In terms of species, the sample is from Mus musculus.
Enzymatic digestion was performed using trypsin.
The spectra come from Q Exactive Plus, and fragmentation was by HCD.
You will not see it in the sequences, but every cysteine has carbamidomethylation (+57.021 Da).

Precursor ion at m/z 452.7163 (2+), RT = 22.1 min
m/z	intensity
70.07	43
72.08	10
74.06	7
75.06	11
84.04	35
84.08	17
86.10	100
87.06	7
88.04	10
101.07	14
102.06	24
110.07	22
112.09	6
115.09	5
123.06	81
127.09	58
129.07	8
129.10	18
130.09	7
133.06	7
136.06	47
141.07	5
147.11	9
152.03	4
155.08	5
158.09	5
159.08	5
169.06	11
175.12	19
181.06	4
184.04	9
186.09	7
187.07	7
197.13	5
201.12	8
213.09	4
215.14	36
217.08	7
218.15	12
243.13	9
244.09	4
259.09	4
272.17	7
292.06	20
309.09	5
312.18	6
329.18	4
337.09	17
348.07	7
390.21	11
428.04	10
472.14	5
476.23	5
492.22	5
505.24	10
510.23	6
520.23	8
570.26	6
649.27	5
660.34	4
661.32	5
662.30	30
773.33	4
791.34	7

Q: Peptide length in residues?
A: The peptide has 8 residues.

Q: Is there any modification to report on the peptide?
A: No, nothing to report.

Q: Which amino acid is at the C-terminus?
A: Lysine, symbol K.

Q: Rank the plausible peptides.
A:
  LEGEEEAK [0.98]

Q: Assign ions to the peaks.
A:
y1 147.11
y2 218.15
y4 476.23
y6 662.30
y7 791.34
b2 243.13
y1-H2O 129.10
y1-NH3 130.09
y2-NH3 201.12
y3-H2O 329.18
y7-H2O 773.33
a2 215.14
imm(E-H2O) 84.04
imm(K-NH3) 84.08
imm(L/I) 86.10
imm(E) 102.06

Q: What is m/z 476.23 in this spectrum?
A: That peak, m/z 476.23, is y4: the last 4 residues (EEAK), charge 1+.

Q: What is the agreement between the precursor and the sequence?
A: Expected m/z 452.7165; deviation -0.5 ppm.